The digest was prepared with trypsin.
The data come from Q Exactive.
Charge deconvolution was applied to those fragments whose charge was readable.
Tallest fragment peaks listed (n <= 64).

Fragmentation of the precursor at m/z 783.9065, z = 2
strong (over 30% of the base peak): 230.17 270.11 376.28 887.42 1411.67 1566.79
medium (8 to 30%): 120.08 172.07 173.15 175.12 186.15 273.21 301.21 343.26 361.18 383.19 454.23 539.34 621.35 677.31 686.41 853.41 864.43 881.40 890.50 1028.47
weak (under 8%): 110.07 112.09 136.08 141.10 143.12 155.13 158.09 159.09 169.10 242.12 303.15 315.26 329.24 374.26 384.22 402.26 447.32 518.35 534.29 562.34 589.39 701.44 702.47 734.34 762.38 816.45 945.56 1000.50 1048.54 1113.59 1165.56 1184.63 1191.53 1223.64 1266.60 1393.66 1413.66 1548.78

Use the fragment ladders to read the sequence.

The neutral mass is 1565.798 Da for the 2+ precursor at m/z 783.9065.

For the y series, read from the C-terminus and start from water plus a proton (19.018):
y1 376.28: +357.26 = K(+229.16)
y2 539.34: +163.06 = Y
y3 686.41: +147.07 = F
y5 890.50: +204.09 = a gap that may be F + G (this step gives no order)
y7 1165.56: +275.06 = a gap that may be C(+57.02) + D (this step gives no order)
y8 1266.60: +101.04 = T
From the final y ion to the whole peptide (MH+): 300.21 = A with the terminal +229.16

Here is the b series, read from the N-terminus and starting from a proton (1.007):
b1 301.21: +300.20 = A with the terminal +229.16
b2 402.26: +101.05 = T
b4 677.31: +275.05 = a gap that may be C(+57.02) + D (this step gives no order)
b5 734.34: +57.03 = G
b6 881.40: +147.06 = F
b7 1028.47: +147.07 = F
b8 1191.53: +163.06 = Y
The whole peptide (MH+ - H2O) lies 357.27 above the last b ion, matching K(+229.16)

Sequence with mass gaps: (tmt)-AT{275.05}GFFYK(tmt).

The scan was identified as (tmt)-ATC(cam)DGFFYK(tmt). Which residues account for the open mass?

C(cam)D accounts for the 275.05 gap (calc. 275.058).
Its calculated mass is 1565.795 Da, and the precursor gives 1565.798.

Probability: 0.99
Fragment assignments: 230.17 is tag ion, 376.28 is y1, 677.31 is b4, 890.50 is y5, 301.21 is b1, 120.08 is immonium F, 273.21 is a1, 881.40 is b6, 539.34 is y2, 686.41 is y3, 853.41 is a6, 1028.47 is b7, 136.08 is immonium Y, 402.26 is b2, 1266.60 is y8, 734.34 is b5, 816.45 is y4-NH3, 1191.53 is b8, 374.26 is a2, 1165.56 is y7, 534.29 is a3